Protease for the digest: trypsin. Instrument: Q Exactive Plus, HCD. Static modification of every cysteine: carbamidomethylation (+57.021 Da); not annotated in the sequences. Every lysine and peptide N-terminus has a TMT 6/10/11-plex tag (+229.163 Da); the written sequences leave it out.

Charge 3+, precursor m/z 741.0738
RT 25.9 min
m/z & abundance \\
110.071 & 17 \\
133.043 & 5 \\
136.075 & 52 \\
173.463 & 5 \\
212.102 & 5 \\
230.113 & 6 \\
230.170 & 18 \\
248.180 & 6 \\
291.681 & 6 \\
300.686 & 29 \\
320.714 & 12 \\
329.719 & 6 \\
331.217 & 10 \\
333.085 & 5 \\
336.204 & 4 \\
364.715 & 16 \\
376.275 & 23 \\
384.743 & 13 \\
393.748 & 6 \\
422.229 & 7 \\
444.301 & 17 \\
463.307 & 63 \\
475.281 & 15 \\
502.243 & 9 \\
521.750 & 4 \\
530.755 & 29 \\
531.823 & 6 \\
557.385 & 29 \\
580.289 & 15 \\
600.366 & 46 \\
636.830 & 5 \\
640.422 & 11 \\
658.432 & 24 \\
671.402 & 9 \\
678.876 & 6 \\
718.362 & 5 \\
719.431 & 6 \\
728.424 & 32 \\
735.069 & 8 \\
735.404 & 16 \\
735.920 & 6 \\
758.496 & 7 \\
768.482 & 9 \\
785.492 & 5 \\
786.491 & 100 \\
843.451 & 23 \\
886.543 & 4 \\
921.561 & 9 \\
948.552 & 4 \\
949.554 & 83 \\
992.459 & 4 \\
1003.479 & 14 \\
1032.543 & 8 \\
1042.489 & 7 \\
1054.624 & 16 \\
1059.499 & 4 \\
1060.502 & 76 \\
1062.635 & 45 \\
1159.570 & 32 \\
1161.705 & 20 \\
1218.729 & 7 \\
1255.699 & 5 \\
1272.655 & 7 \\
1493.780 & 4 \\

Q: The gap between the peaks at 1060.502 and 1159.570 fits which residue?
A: The gap amounts to 99.068; the matching residue is valine (V) at residue mass 99.068.

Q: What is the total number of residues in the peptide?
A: 16 residues.

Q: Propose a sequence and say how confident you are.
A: TILTQYLVGCDGAHSK (very strong)

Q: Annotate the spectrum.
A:
mz,ion
376.275,y1 +K
463.307,y2 +S
600.366,y3 +H
300.686,y3++
671.402,y4 +A
336.204,y4++
728.424,y5 +G
364.715,y5++
843.451,y6 +D
422.229,y6++
1003.479,y7 +C
502.243,y7++
1060.502,y8 +G
530.755,y8++
1159.570,y9 +V
580.289,y9++
1272.655,y10 +L
636.830,y10++
718.362,y11++ +Y
331.217,b1 +T
444.301,b2 +I
557.385,b3 +L
658.432,b4 +T
786.491,b5 +Q
949.554,b6 +Y
1062.635,b7 +L
1161.705,b8 +V
1218.729,b9 +G
1493.780,b11 +CD
291.681,y3-H2O++
1042.489,y8-H2O
521.750,y8-H2O++
640.422,b4-H2O
768.482,b5-H2O
758.496,a5
921.561,a6
735.069,parent-H2O+++
212.102,int TQ-H2O
230.113,int TQ
333.085,int GCD
110.071,immonium H
133.043,immonium C(cam)
136.075,immonium Y
230.170,whole tag
735.404,parent-H2O+++ iso1

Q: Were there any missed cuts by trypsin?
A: Zero.

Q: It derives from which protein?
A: Phenol 2-monooxygenase-like protein (CTHT_0053520, G0SDZ2, Chaetomium thermophilum), residues 228 to 243.